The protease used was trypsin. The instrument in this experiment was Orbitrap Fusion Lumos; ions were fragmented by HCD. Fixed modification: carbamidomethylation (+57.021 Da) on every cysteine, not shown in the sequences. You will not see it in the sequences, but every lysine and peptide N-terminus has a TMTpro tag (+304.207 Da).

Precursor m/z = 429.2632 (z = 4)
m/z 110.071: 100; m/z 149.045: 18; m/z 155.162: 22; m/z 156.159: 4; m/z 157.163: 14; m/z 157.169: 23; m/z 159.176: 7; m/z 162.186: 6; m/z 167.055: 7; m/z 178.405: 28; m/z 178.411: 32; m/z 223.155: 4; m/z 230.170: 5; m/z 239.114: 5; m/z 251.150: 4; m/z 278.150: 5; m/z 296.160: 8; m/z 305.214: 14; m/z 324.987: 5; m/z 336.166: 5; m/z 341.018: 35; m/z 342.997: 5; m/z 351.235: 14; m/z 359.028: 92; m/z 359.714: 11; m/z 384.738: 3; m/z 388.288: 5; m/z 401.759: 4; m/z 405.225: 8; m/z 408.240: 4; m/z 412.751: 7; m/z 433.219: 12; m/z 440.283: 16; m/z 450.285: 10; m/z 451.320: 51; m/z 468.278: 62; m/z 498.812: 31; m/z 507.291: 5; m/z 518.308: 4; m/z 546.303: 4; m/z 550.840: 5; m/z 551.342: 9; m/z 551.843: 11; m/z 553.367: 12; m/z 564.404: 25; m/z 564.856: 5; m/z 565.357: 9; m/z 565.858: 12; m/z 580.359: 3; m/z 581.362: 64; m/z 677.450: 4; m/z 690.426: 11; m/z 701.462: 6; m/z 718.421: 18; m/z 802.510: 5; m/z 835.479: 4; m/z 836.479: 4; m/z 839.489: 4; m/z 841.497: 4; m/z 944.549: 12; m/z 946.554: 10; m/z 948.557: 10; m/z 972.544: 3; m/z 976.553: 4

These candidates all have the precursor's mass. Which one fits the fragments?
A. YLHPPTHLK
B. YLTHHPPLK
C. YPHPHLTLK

Select A (YLHPPTHLK). The b and y ions that match come to 14 for A, 4 for B and 3 for C.

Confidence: near certain
Peaks accounted for: imm. H = 110.07 | b2 = 581.36 | b1 = 468.28 | y1 = 451.32 | y6++ = 498.81 | y2 = 564.40 | b3 = 718.42 | a1 = 440.28 | cleaved tag = 305.21 | y3++ = 351.24 | internal-HPPT = 433.22 | a2 = 553.37 | a3 = 690.43 | b3++ = 359.71 | y5++ = 450.29 | internal-PPT = 296.16 | y3 = 701.46 | y4 = 802.51 | internal-PTH = 336.17 | internal-TH = 239.11 | internal-PPT-H2O = 278.15 | b6++ = 507.29 | y4++ = 401.76 | internal-LH-CO = 223.16 | internal-LH = 251.15 | b4++ = 408.24 | internal-PPTHL = 546.30